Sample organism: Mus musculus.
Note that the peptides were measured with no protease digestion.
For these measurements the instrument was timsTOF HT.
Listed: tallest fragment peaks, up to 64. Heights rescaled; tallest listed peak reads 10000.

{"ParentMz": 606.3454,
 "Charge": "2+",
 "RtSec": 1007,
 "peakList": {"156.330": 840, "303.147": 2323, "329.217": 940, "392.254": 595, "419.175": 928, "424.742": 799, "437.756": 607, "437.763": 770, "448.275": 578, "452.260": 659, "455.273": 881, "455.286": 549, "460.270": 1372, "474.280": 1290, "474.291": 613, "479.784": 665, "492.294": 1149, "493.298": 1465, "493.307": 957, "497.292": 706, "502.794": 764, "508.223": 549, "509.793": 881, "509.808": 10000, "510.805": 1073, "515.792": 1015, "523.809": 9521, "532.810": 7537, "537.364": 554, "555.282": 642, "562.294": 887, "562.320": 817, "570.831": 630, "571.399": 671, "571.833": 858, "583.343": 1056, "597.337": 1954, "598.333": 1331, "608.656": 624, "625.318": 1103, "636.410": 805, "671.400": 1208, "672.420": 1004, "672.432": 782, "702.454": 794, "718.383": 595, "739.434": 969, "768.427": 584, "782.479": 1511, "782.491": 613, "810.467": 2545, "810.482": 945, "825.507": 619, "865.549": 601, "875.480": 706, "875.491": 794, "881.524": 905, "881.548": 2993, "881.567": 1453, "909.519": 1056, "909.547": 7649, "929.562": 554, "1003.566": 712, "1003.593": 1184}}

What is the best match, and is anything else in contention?
AHKRGLFVHF (0.99)

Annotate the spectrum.
303.147 (y2); 455.273 (b8^2); 493.298 (b4); 497.292 (internal LFVH); 523.809 (b9^2); 562.320 (y9-NH3^2); 570.831 (y9^2); 597.337 (precursor-H2O^2); 782.479 (a7); 810.467 (b7); 875.491 (y7); 881.548 (a8); 909.547 (b8); 1003.593 (y8)

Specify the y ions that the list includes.
y2, y7, y8 and y9.

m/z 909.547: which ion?
The signal at m/z 909.547 corresponds to b8, namely the first 8 residues (AHKRGLFV), charge 1+.

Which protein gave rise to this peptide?
Amine oxidase [flavin-containing] B (Maob, Q8BW75), residues 511 to 520.